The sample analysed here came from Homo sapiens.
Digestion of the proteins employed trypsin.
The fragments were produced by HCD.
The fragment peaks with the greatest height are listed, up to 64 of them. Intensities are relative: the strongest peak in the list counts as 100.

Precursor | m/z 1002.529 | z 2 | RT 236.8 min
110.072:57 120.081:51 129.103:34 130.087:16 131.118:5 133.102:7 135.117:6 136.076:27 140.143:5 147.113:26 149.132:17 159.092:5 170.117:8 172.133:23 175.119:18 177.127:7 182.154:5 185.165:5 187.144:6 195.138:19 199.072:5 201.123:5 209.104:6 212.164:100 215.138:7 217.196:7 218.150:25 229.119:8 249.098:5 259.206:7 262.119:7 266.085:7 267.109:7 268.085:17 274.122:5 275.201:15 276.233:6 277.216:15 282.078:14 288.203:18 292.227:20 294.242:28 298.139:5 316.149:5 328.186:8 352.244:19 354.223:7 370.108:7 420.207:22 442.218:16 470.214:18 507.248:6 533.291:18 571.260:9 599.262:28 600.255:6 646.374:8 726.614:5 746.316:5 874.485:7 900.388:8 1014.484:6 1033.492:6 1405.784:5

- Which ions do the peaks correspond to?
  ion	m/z
y1 +K	147.113
y2 +A	218.150
y4 +SD	420.207
y5 +L	533.291
y6 +I	646.374
y8 +ID	874.485
y13	1405.784
b2 +FN	262.119
b4 +AH	470.214
b5 +E	599.262
b6 +F	746.316
y1-H2O	129.103
y1-NH3	130.087
y2-NH3	201.123
y3-NH3	316.149
b8-H2O	900.388
b9-H2O++	507.248
a4	442.218
a5	571.260
int(VID)	328.186
imm. H	110.072
imm. F	120.081

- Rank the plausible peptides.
  FNAHEFATLVIDILSDAK, 0.99

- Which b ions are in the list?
  b2, b4, b5 and b6.

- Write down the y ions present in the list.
  y1, y2, y4, y5, y6, y8 and y13.

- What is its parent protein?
  ARF GTPase-activating protein GIT2 (GIT2, Q14161), residues 337 to 354.